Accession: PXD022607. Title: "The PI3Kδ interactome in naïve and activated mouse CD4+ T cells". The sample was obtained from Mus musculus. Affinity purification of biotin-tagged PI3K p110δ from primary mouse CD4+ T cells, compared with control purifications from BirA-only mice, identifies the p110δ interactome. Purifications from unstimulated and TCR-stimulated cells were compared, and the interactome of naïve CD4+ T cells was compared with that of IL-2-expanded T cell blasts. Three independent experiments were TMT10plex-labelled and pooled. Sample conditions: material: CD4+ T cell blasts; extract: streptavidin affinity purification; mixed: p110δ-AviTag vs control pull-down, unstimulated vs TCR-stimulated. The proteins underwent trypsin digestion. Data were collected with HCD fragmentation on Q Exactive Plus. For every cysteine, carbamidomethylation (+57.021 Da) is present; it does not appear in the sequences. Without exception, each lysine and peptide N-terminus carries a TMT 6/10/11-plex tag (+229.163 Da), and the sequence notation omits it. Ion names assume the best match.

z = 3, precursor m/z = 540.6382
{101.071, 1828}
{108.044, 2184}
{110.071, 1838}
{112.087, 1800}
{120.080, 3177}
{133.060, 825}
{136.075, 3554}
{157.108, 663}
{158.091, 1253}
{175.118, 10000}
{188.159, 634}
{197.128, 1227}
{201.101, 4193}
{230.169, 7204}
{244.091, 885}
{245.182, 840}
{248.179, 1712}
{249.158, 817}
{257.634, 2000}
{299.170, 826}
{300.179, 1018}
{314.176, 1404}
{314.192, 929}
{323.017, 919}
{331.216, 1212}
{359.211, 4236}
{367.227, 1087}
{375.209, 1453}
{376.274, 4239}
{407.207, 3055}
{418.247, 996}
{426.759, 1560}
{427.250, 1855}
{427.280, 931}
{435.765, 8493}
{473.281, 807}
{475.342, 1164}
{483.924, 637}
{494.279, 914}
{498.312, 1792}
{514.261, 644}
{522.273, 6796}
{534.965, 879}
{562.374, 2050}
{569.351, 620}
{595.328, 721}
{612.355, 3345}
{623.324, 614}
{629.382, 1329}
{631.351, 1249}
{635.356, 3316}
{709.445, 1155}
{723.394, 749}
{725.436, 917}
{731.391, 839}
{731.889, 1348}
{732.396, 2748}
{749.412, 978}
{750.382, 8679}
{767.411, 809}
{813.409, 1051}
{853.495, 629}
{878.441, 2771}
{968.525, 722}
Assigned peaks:
101.071  imm. Q
112.087  imm. R-NH3
136.075  imm. Y
157.108  y1-H2O
158.091  y1-NH3
175.118  y1
230.169  cleaved tag
244.091  internal DQ
299.170  internal LNA
314.192  y2-NH3
331.216  y2
359.211  b1
427.250  y7-NH3(2+)
427.280  y3-NH3
435.765  y7(2+)
494.279  a2
498.312  y4-NH3
522.273  b2
534.965  precursor-NH3(3+)
612.355  y5-NH3
629.382  y5
631.351  y10(2+)
635.356  b3
723.394  b10(2+)
725.436  y6-NH3
750.382  b4
853.495  y7-NH3
878.441  b5
968.525  y8-NH3
Assignment: EYLDQLNALRR
Chance of being right: 99%
Next best: -
PTMs: only the fixed ones
Formula: C68[13C]4H119N20[15N]O21
Theoretical neutral mass: 1618.8994 Da
Taxon: Mus musculus
Stretches of unproven order: N7-L9